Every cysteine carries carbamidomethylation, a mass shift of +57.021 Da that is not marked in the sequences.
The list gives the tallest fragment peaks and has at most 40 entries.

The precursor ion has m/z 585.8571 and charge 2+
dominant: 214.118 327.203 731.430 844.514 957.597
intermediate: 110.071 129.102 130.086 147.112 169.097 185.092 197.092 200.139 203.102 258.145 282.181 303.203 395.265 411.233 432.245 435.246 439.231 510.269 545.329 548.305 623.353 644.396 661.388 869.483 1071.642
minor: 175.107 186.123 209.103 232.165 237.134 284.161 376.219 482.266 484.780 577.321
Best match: VNVVLSGLLEK (0.90)
Modifications: none; Elemental formula: C53H95N13O16; Calculated mass: 1169.7020 Da; Share of listed intensity explained: 29%; Bonds covered: 3 of 10; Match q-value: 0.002; Protein's organism: Homo sapiens
Peak assignments:
* 214.118 = b2
* 957.597 = y9
* 129.102 = y1-H2O
* 197.092 = b2-NH3
* 1071.642 = y10
* 147.112 = y1
* 258.145 = y2-H2O
* 130.086 = y1-NH3
* 186.123 = a2

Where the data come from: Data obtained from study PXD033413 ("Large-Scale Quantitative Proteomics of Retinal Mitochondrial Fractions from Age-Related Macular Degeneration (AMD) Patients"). Source species: Homo sapiens. Sample conditions: material: retinal pigment epithelium, organelle-enriched fraction; clinical group: early AMD (Minnesota Grading System stage 2). The proteins had been digested by trypsin. Spectra from Orbitrap Fusion Lumos.